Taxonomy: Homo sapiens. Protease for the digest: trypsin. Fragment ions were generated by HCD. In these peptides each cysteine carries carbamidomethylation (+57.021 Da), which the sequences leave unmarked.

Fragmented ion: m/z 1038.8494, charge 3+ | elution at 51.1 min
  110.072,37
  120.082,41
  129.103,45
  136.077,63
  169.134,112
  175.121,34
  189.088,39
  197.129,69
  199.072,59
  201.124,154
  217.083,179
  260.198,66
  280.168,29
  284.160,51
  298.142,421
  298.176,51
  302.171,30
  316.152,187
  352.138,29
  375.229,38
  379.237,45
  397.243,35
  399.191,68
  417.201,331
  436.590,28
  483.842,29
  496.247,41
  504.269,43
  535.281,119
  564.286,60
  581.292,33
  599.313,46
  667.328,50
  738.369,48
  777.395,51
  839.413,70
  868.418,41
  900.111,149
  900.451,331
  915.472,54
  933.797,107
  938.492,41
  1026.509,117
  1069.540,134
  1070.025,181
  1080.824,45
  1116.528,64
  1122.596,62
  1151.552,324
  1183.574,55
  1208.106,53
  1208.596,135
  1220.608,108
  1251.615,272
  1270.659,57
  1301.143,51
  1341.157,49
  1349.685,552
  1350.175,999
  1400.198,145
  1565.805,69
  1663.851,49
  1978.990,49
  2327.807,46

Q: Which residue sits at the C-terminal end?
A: K (lysine).

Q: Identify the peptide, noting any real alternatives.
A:
1) DTVTPVSIYSGDESVASHFALVTAYEDIK (0.99)

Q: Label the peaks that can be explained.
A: 110.072 imm H, 120.082 imm F, 129.103 y1-H2O, 136.077 imm Y, 169.134 int(PV-CO), 189.088 a2, 197.129 int(PV), 199.072 b2-H2O, 201.124 int(TV), 217.083 b2, 260.198 y2, 280.168 int(VTP-H2O), 284.160 int(PVS), 298.142 b3-H2O, 298.176 int(VTP), 302.171 int(TVT), 316.152 b3, 375.229 y3, 399.191 b4-H2O, 417.201 b4, 496.247 b5-H2O, 504.269 y4, 667.328 y5, 738.369 y6, 839.413 y7, 933.797 y26^3+, 938.492 y8, 1026.509 y19^2+, 1070.025 y20^2+, 1122.596 y10, 1151.552 y21^2+, 1208.106 y22^2+, 1251.615 y23^2+, 1301.143 y24^2+, 1341.157 y25-NH3^2+, 1349.685 y25^2+, 1350.175 y25^2+ M+1, 1400.198 y26^2+, 1663.851 y15